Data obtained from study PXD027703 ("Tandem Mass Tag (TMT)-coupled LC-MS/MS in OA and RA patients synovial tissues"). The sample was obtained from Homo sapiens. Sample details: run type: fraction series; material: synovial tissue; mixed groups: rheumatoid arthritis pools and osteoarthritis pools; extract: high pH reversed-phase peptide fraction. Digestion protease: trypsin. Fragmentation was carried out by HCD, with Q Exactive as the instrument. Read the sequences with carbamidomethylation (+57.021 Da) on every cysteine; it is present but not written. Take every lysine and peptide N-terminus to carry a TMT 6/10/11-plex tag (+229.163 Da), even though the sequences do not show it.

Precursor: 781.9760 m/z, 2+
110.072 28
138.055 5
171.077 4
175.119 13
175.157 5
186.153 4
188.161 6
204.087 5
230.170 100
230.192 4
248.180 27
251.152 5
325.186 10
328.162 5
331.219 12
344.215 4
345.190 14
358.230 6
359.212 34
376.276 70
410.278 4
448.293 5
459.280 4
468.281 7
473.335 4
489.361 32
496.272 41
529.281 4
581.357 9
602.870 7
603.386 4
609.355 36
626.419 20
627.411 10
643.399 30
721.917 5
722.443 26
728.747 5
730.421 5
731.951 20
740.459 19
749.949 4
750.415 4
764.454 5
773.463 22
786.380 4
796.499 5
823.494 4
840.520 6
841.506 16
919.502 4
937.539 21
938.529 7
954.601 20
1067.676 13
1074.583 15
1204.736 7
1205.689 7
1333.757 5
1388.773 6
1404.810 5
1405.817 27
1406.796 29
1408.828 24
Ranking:
1. EHLLTNHLK [secure]
Mods: only the fixed ones
Theoretical neutral mass: 1561.9346 Da
Share of listed intensity explained: 62%
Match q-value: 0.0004
Protein match: RNA-binding protein RO60 (RO60, P10155)
Neutral mass: 1561.937 Da
Peaks accounted for:
- 110.07: imm. H
- 230.17: cleaved tag
- 251.15: internal-HL
- 331.22: a1
- 359.21: b1
- 376.28: y1
- 468.28: a2
- 489.36: y2
- 496.27: b2
- 529.28: b7-NH3^2+
- 581.36: a3
- 602.87: y8^2+
- 609.36: b3
- 626.42: y3
- 722.44: b4
- 740.46: y4
- 773.46: parent-NH3^2+
- 823.49: b5
- 841.51: y5
- 937.54: b6
- 954.60: y6
- 1067.68: y7
- 1074.58: b7
- 1204.74: y8